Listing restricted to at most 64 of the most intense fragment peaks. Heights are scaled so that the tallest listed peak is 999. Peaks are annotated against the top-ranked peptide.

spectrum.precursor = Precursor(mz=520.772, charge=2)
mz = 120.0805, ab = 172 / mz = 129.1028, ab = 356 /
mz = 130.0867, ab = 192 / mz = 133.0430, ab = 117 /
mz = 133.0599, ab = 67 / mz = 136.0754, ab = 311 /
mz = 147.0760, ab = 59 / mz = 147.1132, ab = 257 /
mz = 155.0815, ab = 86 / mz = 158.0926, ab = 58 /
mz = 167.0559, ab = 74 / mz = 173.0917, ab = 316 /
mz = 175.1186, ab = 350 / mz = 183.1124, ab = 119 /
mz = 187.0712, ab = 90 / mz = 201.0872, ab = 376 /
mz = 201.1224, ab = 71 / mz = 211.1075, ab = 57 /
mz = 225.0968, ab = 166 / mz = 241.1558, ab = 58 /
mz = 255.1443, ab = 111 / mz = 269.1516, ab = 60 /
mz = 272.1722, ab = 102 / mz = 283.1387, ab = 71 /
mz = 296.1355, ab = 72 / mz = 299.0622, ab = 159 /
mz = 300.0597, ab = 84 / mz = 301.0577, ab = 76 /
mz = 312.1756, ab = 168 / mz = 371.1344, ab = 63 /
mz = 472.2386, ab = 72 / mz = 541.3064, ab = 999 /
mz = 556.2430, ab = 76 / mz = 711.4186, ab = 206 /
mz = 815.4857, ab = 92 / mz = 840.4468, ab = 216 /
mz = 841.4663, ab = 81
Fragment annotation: {"175.1186": "y1+ +R", "272.1722": "y2+ +P", "541.3064": "y5+ +PTA", "711.4186": "y7+ +GL", "840.4468": "y8+ +E", "201.0872": "b2+ +AE", "158.0926": "y1-NH3+", "255.1443": "y2-NH3+", "173.0917": "a2+", "187.0712": "internal EG"}
Likeliest peptide: AEEGLPTAPR (98%)
Molecular formula: C44H73N13O16
Calculated mass: 1039.5298 Da
Matched intensity: 47%
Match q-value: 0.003
Measured neutral mass: 1039.529 Da

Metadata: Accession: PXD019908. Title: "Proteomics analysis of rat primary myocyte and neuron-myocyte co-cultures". The sample derives from Rattus norvegicus. Recorded for this sample: material: neonatal cardiomyocyte and sympathetic neuron co-culture cells; treatment: co-culture with sympathetic stellate neurons. Proteolysis: trypsin. Spectrometer: Q Exactive.